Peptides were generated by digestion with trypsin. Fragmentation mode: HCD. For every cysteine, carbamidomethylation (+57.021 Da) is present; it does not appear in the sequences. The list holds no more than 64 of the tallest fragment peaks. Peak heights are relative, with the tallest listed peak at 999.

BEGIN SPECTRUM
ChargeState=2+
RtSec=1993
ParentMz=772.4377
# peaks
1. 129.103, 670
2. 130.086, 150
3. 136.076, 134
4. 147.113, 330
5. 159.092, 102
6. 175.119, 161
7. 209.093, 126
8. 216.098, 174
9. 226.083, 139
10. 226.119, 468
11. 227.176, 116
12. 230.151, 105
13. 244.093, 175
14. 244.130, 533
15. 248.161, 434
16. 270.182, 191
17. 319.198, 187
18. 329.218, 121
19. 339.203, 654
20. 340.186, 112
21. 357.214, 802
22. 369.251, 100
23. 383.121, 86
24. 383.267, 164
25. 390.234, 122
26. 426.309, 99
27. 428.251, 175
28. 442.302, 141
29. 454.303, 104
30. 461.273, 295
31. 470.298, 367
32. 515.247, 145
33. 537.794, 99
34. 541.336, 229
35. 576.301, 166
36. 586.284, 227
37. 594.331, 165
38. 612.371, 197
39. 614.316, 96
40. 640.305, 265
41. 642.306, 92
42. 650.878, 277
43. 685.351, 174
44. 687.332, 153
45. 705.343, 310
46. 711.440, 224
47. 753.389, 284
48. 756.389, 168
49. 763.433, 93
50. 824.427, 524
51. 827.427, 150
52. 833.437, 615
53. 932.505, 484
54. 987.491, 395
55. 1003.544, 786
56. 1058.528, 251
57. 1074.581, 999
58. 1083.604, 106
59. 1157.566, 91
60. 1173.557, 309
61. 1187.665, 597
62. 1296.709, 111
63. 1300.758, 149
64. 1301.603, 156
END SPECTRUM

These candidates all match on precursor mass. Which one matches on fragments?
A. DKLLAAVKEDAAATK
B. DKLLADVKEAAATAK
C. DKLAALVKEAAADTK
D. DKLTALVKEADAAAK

Selected: A, DKLLAAVKEDAAATK. Counting the matched b and y ions gives 24 for A, 16 for B, 16 for C and 7 for D.

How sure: firm, 99%
Assigned peaks:
1074.581 y11+
357.214 b3+
1003.544 y10+
129.103 y1-H2O+
339.203 b3-H2O+
833.437 y8+
1187.665 y12+
244.130 b2+
932.505 y9+
226.119 b2-H2O+
248.161 y2+
470.298 b4+
147.113 y1+
705.343 y7+
461.273 y5+
650.878 y13++
541.336 b5+
711.440 b7+
612.371 b6+
319.198 y3+
428.251 int AVKE
576.301 y6+
594.331 y12++
687.332 y7-H2O+
130.086 y1-NH3+
1300.758 y13+
442.302 a4+
390.234 y4+
329.218 a3+
227.176 int LL
340.186 b3-NH3+
1296.709 b13+
1083.604 b10+
230.151 y2-H2O+
369.251 int LLAA
537.794 y11++
426.309 int KLLA
763.433 p-H2O++
Apparently also in the isolation window: NEQDAYAINSYTR (2+, m/z 772.85): y1+ 175.119, b2+ 244.093, y5+ 640.305, y6+ 753.389, y7+ 824.427, y8+ 987.491, y9+ 1058.528, y10+ 1173.557